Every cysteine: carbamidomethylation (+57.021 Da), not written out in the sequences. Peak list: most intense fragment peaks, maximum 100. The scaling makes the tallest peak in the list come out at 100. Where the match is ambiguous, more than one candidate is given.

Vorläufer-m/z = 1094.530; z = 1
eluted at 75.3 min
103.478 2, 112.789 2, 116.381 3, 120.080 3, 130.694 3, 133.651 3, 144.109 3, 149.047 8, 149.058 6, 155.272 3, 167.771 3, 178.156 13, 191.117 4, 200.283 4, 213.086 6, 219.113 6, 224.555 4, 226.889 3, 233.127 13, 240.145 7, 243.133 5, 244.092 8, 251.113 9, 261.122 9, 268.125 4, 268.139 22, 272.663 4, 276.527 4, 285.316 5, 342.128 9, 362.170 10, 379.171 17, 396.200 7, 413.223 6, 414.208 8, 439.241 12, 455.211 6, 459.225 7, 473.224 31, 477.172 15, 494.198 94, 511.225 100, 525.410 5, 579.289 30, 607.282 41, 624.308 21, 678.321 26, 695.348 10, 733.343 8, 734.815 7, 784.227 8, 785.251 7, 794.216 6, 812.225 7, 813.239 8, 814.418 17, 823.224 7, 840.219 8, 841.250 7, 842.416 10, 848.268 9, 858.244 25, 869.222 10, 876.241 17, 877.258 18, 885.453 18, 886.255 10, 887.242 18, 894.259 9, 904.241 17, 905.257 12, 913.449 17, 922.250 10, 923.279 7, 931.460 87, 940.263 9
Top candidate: (-17.03)-QRQDIAFAY
Est. probability: 99%
Protein's organism: Homo sapiens
Stretches of unproven order: Q1-R2
What each peak is: 511.225 [b4], 494.198 [b4-NH3], 607.282 [b5-NH3], 678.321 [b6-NH3], 268.139 [b2], 624.308 [b5], 885.453 [a8], 814.418 [a7], 913.449 [b8], 842.416 [b7], 695.348 [b6], 396.200 [b3], 240.145 [a2], 120.080 [imm F]

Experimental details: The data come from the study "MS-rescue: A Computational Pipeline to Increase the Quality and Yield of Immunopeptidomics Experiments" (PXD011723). Origin (species): Homo sapiens. Sample details: strain: Jurkat; material: cells; health: T-cell acute lymphoblastic leukemia; treatment: lysis with Triton X-100; dose: 0.113% (w/v); detergent concentration: high relative to critical micelle concentration; extract: HLA class I immunoprecipitation (W6/32); fraction: pooled odd fractions. The analysis was done without digesting the sample with a protease. Measurements were performed with Orbitrap Fusion Lumos as the instrument.